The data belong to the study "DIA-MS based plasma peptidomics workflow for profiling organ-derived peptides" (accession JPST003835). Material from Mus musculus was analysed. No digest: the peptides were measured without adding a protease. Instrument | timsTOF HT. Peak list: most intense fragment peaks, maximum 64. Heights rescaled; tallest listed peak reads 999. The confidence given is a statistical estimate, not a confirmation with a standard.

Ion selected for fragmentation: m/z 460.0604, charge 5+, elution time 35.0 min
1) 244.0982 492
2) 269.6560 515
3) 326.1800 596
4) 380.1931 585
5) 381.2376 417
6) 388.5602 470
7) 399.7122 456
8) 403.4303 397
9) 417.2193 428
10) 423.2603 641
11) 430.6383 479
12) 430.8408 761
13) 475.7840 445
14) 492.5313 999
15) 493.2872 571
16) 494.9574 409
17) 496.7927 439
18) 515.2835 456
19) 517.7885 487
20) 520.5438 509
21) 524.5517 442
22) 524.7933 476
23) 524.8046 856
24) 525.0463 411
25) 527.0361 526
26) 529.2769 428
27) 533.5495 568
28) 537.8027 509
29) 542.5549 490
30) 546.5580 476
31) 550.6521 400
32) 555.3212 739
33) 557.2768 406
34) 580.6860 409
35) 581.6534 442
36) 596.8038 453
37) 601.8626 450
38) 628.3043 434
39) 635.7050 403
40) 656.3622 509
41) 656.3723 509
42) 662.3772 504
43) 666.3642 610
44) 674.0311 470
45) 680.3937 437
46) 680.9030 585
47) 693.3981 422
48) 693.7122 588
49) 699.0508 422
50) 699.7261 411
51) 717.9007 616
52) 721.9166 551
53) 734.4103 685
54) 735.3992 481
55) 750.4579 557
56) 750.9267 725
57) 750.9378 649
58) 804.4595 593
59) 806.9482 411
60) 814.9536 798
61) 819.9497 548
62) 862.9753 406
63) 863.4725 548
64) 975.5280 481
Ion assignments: 423.2603 is y3 +YLK | 680.3937 is y5 +EK | 475.7840 is y8 2+ +AKA | 721.9166 is y12 2+ | 814.9536 is y14 2+ +EG | 581.6534 is y15 3+ +N | 662.3772 is y5-H2O | 734.4103 is y6-NH3 | 656.3723 is y11-H2O 2+ | 862.9753 is y15-H2O 2+ | 863.4725 is y15-NH3 2+ | 326.1800 is b6-NH3 2+
Peptide call: [+42.0106]-AAQKINEGLEHLAKAEKYLK
Confidence in the match: fairly confident
Mods: acetylation on the N-terminus
Chemical formula: C103H170N28O31
Calculated monoisotopic mass: 2295.2587 Da
Mass error: +3.0 ppm
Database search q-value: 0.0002
Protein match: Gamma-soluble NSF attachment protein (Napg, Q9CWZ7)
Position in protein: 2-21
Measured neutral mass: 2295.266 Da